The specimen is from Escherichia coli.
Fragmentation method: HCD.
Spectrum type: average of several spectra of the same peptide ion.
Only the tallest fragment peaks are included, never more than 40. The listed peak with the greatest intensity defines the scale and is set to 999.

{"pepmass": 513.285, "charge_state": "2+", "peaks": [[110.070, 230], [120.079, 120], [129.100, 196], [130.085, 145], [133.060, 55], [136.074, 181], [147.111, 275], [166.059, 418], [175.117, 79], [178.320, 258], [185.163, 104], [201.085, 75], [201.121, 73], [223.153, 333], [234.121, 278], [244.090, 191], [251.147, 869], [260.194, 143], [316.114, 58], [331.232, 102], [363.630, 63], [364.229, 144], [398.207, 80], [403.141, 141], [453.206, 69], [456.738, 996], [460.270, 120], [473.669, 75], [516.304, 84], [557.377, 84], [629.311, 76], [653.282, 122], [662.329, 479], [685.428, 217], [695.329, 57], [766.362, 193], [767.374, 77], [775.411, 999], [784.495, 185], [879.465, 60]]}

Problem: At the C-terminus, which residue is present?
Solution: Lysine, written K.

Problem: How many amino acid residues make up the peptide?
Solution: A total of 9 residues.

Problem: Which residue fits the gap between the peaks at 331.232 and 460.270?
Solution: Taking the difference yields 129.038, in agreement with glutamate (E), residue mass 129.043.

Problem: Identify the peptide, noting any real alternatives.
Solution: IHISDEALK [99%]

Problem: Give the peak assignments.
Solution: 147.111 y1 +K, 260.194 y2 +L, 331.232 y3 +A, 460.270 y4 +E, 662.329 y6 +SD, 775.411 y7 +I, 456.738 y8(2+) +H, 251.147 b2 +IH, 364.229 b3 +I, 695.329 b6 +SDE, 766.362 b7 +A, 129.100 y1-H2O, 130.085 y1-NH3, 223.153 a2, 201.085 internal-EA, 201.121 internal-IS, 316.114 internal-DEA, 403.141 internal-SDEA, 453.206 internal-HISD, 110.070 Imm-H, 767.374 b7 isotope

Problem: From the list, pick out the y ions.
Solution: y1, y2, y3, y4, y6, y7 and y8.

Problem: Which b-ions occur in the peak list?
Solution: b2, b3, b6 and b7.

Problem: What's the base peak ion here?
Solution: Ion y7 is the peak at m/z 775.411: the last 7 residues (ISDEALK), charge 1+.

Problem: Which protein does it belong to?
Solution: Chaperone protein ClpB (clpB, P63284), residues 793 to 801.